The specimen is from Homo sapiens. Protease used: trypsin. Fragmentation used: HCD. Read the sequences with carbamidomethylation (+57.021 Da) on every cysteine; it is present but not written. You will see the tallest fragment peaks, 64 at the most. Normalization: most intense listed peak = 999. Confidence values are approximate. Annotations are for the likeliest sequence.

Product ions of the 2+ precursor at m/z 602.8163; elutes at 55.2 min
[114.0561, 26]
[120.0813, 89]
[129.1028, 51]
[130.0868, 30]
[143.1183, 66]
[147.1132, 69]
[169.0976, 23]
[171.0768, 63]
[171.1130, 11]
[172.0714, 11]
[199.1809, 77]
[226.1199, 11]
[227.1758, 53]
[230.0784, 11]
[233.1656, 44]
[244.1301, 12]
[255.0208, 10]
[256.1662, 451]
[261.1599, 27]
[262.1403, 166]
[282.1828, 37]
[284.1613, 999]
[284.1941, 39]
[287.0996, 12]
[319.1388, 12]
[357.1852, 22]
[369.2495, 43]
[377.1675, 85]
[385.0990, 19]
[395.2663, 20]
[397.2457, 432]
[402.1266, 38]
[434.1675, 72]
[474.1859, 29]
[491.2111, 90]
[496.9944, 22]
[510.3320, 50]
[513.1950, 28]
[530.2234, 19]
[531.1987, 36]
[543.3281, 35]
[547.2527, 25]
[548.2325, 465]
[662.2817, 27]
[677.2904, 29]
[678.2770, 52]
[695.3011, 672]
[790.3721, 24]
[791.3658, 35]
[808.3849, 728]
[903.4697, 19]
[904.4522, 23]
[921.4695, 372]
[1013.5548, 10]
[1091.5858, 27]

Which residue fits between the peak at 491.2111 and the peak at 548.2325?
Between the peaks lies a gap of 57.0214, matching glycine (G), for which the residue mass is 57.0215.

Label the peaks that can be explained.
284.1613 -> b3, 808.3849 -> y7, 695.3011 -> y6, 548.2325 -> y5, 256.1662 -> a3, 397.2457 -> b4, 921.4695 -> y8, 262.1403 -> y2, 491.2111 -> y4, 120.0813 -> Imm-F, 377.1675 -> y3, 199.1809 -> internal LI-CO, 434.1675 -> internal FGND, 147.1132 -> y1, 143.1183 -> internal GL-CO, 171.0768 -> b2, 227.1758 -> internal LI, 678.2770 -> y6-NH3, 129.1028 -> y1-H2O, 510.3320 -> b5, 233.1656 -> internal LF-CO, 369.2495 -> a4, 402.1266 -> internal GNDD, 791.3658 -> y7-NH3, 130.0868 -> y1-NH3, 474.1859 -> y4-NH3, 677.2904 -> y6-H2O, 261.1599 -> internal LF, 1091.5858 -> y10, 114.0561 -> b1, 790.3721 -> y7-H2O, 530.2234 -> y5-H2O, 287.0996 -> internal GND, 244.1301 -> y2-H2O, 319.1388 -> internal FGN, 230.0784 -> internal ND, 171.1130 -> internal GL, 172.0714 -> internal GN

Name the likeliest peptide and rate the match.
[Acetyl]-AGLILFGNDDK
Confidence: 99%

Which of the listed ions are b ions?
b1, b2, b3, b4 and b5.

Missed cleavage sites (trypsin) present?
Zero.

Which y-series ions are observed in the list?
y1, y2, y3, y4, y5, y6, y7, y8 and y10.

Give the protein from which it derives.
Cytosolic 10-formyltetrahydrofolate dehydrogenase (ALDH1L1, O75891), residues 275 to 285.